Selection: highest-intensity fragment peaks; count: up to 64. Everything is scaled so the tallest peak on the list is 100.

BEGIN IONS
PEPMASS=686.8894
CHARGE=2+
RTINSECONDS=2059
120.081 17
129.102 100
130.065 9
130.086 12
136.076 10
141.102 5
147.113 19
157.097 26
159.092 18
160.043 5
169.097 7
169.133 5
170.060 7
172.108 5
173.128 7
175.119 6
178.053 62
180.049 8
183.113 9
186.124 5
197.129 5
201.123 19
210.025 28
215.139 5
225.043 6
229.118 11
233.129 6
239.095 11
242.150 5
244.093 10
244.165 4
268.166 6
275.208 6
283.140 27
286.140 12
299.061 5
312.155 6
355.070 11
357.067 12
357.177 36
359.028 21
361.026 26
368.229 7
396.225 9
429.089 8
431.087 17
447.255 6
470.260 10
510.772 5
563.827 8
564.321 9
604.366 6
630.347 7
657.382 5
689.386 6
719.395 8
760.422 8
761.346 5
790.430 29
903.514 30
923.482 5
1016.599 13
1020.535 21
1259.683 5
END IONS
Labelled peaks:
| m/z | ion |
|---|---|
| 147.113 | y1 +K |
| 275.208 | y2 +K |
| 604.366 | y5 +ESL |
| 719.395 | y6 +D |
| 790.430 | y7 +A |
| 903.514 | y8 +L |
| 1016.599 | y9 +L |
| 1259.683 | y11 +DQ |
| 630.347 | y11++ |
| 229.118 | b2 +ID |
| 357.177 | b3 +Q |
| 470.260 | b4 +L |
| 129.102 | y1-H2O |
| 130.086 | y1-NH3 |
| 563.827 | y10-H2O++ |
| 564.321 | y10-NH3++ |
| 201.123 | a2 |
Suggested sequence: IDQLLADESLKK, almost certain, 99%
Mods: none | Mass error: +2.4 ppm | Share of listed intensity explained: 39% | Bonds covered: 9 of 11 | Species: Homo sapiens | Neutral mass: 1371.764 Da | Cleavage: one end was not made by the enzyme | Order not fixed by the main ion series: E8-L10

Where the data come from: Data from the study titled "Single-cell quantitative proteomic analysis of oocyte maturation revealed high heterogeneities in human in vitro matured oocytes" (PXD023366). The sample is from Homo sapiens. The sample: material: oocyte (single cell); time: metaphase II; treatment: in vivo maturation. Protease: trypsin. Fragmentation by HCD; spectra measured on Q Exactive HF.